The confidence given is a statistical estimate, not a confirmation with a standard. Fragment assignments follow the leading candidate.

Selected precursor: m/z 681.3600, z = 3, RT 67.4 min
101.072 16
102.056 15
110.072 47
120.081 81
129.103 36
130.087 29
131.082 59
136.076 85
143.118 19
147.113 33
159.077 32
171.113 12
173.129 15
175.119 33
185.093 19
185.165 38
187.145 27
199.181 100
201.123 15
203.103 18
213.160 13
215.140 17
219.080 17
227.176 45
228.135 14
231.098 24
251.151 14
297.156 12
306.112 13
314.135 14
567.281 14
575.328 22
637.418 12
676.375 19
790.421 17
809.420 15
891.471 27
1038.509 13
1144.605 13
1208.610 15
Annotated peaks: 175.12: y(1) | 575.33: y(4) | 676.38: y(5) | 790.42: y(6) | 1038.51: y(8) | 1208.61: y(10) | 227.18: b(2) | 1144.61: y(10)-CH4SO | 199.18: a(2) | 102.06: imm E | 136.08: imm Y
Top hit: LLTTEYLGIM[+15.9949]TNTGK[+114.0429]TR
Certainty: 99%
Mods: oxidation on M10 and a diglycine remnant of ubiquitin on K15; Chemical formula: C87H148N24O30S; Theoretical neutral mass: 2041.0514 Da; Error: +3.3 ppm; Intensity explained: 35%; Bond coverage: 7 of 16; From protein: LisH domain-containing protein ARMC9 (ARMC9, Q7Z3E5); Residues: 619-635; Protein's organism: Homo sapiens; Neutral mass: 2041.058 Da; Residues the ladder does not order: T3-L7, G8-I9, M10-T11, G14-T16

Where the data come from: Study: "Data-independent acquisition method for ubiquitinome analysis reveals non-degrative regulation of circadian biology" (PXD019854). The sample analysed here came from Homo sapiens. Recorded for this sample: strain: U2OS; material: cells; treatment: MG132 (proteasome inhibitor); dose: 10 µM; time: 4 h; medium: DMEM with 10% fetal bovine serum; extract: diGly (K-ε-GG) antibody enrichment; fraction: pool P2. Digestion of the proteins employed trypsin. Acquisition: HCD on Q Exactive.